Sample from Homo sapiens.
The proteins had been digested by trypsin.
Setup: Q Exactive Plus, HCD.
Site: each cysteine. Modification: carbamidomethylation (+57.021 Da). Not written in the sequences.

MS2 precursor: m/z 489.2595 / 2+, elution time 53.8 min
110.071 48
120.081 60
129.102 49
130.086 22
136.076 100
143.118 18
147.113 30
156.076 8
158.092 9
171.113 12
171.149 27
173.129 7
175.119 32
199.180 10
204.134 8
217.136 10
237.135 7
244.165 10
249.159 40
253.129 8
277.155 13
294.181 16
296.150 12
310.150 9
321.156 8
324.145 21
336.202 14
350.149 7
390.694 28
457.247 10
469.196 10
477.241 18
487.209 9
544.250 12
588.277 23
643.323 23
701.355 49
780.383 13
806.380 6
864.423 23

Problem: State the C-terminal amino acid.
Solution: R, arginine.

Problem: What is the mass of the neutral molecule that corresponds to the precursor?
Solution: 976.504 Da, found by subtracting 1.00728 from the m/z and multiplying the difference by 2.

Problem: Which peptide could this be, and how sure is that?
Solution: IYLSYYR
Probability correct: 0.99

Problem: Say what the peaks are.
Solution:
* 136.076 = Y immonium
* 158.092 = y1-NH3
* 175.119 = y1
* 249.159 = a2
* 277.155 = b2
* 321.156 = y2-NH3
* 588.277 = y4
* 701.355 = y5
* 864.423 = y6

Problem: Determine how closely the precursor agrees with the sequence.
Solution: From the calculated m/z, 489.2582, an error of +2.7 ppm follows.